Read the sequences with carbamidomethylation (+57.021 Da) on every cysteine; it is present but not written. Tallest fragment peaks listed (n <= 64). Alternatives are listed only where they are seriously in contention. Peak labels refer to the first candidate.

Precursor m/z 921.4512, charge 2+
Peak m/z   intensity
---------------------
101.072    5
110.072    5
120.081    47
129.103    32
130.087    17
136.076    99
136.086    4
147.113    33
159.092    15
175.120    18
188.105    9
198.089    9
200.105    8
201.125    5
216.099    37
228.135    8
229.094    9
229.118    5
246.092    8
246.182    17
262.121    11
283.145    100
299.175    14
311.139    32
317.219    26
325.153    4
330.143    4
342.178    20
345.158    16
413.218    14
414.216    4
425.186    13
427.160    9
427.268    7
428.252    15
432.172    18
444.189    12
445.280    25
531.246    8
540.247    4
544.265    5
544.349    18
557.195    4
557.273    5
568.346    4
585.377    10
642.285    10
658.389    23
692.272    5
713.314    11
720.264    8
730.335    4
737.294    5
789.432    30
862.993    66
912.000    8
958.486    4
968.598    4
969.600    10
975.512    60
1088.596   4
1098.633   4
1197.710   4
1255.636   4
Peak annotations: 147.113 -> y1 +K; 246.182 -> y2 +V; 317.219 -> y3 +A; 445.280 -> y4 +Q; 544.349 -> y5 +V; 658.389 -> y6 +N; 789.432 -> y7 +M; 975.512 -> y8 +W; 1088.596 -> y9 +I; 311.139 -> b2 +YF; 425.186 -> b3 +N; 129.103 -> y1-H2O; 130.087 -> y1-NH3; 427.268 -> y4-H2O; 428.252 -> y4-NH3; 958.486 -> y8-NH3; 737.294 -> b6-NH3; 283.145 -> a2; 188.105 -> NT-CO internal; 198.089 -> NT-H2O internal; 200.105 -> QA internal; 216.099 -> NT internal; 228.135 -> NI internal; 229.094 -> NN internal; 246.092 -> MN internal; 262.121 -> FN internal; 299.175 -> VQA internal; 330.143 -> NTN internal; 342.178 -> NNI internal; 345.158 -> MNV internal; 413.218 -> NVQA internal; 414.216 -> NIW internal; 432.172 -> WMN internal; 101.072 -> imm Q; 120.081 -> imm F; 136.076 -> imm Y; 159.092 -> imm W
Possible identities:
* YFNTNNIWMNVQAVK - 0.99
Modified residues: none | Molecular formula: C84H124N22O23S | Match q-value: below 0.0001 | Protein: UTP--glucose-1-phosphate uridylyltransferase (NCU02797, Q7SEL5) | Protein positions: 334-348 | Stretches of unproven order: Y1-F2, T4-N6

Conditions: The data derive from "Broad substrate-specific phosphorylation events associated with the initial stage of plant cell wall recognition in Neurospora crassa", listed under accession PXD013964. The material is from Neurospora crassa. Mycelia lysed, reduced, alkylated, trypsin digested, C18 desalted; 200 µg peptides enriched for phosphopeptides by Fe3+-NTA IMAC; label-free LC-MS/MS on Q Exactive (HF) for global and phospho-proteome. Sample conditions: strain: FGSC 2489; genotype: wild type; medium: Vogel's salts, pre-grown on 2% sucrose; treatment: cellobiose; dose: 0.5%; time: 2 minute. Cleavage enzyme: trypsin.